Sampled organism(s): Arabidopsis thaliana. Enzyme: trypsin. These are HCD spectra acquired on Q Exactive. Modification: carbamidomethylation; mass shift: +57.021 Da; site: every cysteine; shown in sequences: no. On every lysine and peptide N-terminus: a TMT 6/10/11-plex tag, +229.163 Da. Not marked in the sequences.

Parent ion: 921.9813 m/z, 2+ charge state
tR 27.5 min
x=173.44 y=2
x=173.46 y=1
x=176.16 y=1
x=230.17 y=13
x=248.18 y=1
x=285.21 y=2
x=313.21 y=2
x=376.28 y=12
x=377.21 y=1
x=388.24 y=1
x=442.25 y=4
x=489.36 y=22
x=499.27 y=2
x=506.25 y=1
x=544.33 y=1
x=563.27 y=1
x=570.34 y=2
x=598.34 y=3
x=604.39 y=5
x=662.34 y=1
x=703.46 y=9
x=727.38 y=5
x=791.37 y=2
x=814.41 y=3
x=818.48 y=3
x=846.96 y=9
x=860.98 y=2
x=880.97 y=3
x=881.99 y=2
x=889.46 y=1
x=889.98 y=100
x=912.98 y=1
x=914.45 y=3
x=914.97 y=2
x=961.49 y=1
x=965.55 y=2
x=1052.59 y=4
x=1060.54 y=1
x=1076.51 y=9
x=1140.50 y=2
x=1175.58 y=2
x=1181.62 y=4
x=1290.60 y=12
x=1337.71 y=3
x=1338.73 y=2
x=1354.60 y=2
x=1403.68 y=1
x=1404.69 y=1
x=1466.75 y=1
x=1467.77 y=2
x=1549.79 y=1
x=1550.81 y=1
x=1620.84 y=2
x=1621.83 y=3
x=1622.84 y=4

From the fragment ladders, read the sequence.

The precursor at m/z 921.9813 with charge 2+ has a neutral mass of 1841.948 Da.

From a start of water plus a proton (19.018), the y ions read from the C-terminal end:
y1 376.28: +357.26 = K(+229.16)
y2 489.36: +113.08 = L/I
y3 604.39: +115.03 = D
y4 703.46: +99.07 = V
y5 818.48: +115.02 = D
y6 965.55: +147.07 = F
y7 1052.59: +87.04 = S
y8 1181.62: +129.03 = E
y ion 1337.71: +156.09 = a gap (could be R, or G + V, in either order)
y ion 1466.75: +129.04 = E
End of the y ladder to MH+: 376.21 = M(+15.99) with the terminal +229.16

b-ion series, N-terminus onward, starting at 1.007 (a proton):
b1 377.21: +376.20 = M(+15.99) with the terminal +229.16
b2 506.25: +129.04 = E
b3 563.27: +57.02 = G
b4 662.34: +99.07 = V
b5 791.37: +129.03 = E
b ion 1140.50: +349.13 = a gap (could be W + Y, in either order)
b ion 1354.60: +214.10 = a gap (could be D + V, in either order)
Step from the last b ion to MH+ less water: 470.34 = a gap (could be K(+229.16) + L/I, in either order)

Record: peptide M[+15.9949]EGVESFDVDIK, matched; mass 1841.949 Da, calculated. The steps do not tell L from I, so the letters chosen there are not shown by the ladders.

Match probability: 0.99
Peaks accounted for: intact tag (230.17) | y1 (376.28) | b1 (377.21) | b2-CH4SO (442.25) | y2 (489.36) | b3-CH4SO (499.27) | b2 (506.25) | b3 (563.27) | b4-CH4SO (598.34) | y3 (604.39) | b4 (662.34) | y4 (703.46) | b5-CH4SO (727.38) | b5 (791.37) | b6-CH4SO (814.41) | y5 (818.48) | precursor-CH4SO^2+ (889.98) | precursor-H2O^2+ (912.98) | b7-CH4SO (961.49) | y6 (965.55) | y7 (1052.59) | b8-CH4SO (1076.51) | b8 (1140.50) | b9-CH4SO (1175.58) | y8 (1181.62) | b10-CH4SO (1290.60) | y10 (1337.71) | b10 (1354.60) | b11-CH4SO (1403.68) | b11-CH4SO M+1 (1404.69) | y11 (1466.75)